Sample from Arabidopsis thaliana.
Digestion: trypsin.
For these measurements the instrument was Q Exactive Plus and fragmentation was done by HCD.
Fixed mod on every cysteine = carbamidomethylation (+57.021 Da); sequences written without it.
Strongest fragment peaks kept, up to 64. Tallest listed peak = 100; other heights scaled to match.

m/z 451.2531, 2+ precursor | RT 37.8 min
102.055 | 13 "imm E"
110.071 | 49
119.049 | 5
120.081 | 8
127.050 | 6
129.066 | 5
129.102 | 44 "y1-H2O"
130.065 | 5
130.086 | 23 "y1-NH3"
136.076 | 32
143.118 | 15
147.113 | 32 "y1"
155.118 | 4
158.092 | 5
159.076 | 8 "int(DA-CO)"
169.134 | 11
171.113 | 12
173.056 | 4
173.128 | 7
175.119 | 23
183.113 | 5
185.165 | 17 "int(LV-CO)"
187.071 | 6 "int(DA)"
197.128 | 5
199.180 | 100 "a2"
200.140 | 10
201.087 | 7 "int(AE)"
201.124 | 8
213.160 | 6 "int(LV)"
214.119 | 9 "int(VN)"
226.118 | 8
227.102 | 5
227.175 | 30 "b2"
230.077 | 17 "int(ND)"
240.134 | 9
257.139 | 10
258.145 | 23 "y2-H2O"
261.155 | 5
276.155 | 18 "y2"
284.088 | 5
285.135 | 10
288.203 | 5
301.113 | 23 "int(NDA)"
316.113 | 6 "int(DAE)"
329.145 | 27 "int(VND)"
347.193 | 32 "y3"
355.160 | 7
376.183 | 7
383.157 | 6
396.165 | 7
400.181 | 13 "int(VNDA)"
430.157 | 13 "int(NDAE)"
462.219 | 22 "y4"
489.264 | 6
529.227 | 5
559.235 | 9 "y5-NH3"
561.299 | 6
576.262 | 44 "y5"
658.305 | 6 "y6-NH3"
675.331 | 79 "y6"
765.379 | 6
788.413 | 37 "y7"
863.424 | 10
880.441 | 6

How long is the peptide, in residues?
8 residues in total.

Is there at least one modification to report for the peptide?
No, none.

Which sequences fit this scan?
1) ILVNDAEK	99%

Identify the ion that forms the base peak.
m/z 199.180 is due to a2, that is, the first 2 residues (IL), charge 1+, minus CO.

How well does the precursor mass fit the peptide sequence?
Expected m/z 451.2531; deviation 0.0 ppm.

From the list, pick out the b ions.
b2.